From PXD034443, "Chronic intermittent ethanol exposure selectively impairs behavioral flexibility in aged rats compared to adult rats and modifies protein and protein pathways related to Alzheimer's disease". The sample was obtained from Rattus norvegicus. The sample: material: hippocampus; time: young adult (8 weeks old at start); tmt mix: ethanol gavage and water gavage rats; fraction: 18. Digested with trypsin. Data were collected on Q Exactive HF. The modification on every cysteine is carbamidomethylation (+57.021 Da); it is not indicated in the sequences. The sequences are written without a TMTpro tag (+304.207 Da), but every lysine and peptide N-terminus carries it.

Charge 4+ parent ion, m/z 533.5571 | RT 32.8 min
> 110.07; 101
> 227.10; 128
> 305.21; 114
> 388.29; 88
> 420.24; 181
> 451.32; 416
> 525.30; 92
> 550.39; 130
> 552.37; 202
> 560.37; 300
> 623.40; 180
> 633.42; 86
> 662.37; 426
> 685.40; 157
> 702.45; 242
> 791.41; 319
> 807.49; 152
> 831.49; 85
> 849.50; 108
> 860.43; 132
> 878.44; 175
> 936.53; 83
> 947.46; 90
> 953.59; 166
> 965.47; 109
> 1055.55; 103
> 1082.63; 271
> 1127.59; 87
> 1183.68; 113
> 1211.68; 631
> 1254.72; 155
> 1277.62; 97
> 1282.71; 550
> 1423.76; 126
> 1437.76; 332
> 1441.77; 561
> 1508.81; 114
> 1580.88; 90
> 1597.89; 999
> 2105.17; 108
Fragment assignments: 451.32: y1 +K; 552.37: y2 +T; 623.40: y3 +A; 849.50: y5 +PE; 525.30: y7²⁺ +EA; 953.59: b3 +ESK; 1082.63: b4 +E; 1211.68: b5 +E; 1282.71: b6 +A; 1508.81: b8 +PE; 831.49: y5-H2O; 1183.68: a5; 1254.72: a6; 305.21: intact tag
Match: ESKEEAPEATK
How sure: 0.99
Could also be: none found
PTMs: only the fixed ones
Calculated monoisotopic mass: 2130.1990 Da
Matched intensity: 37%
Bonds covered: 7 of 10
Protein match: Microtubule-associated protein 1B (Map1b, P15205)
Stretches of unproven order: E1-K3, P7-E8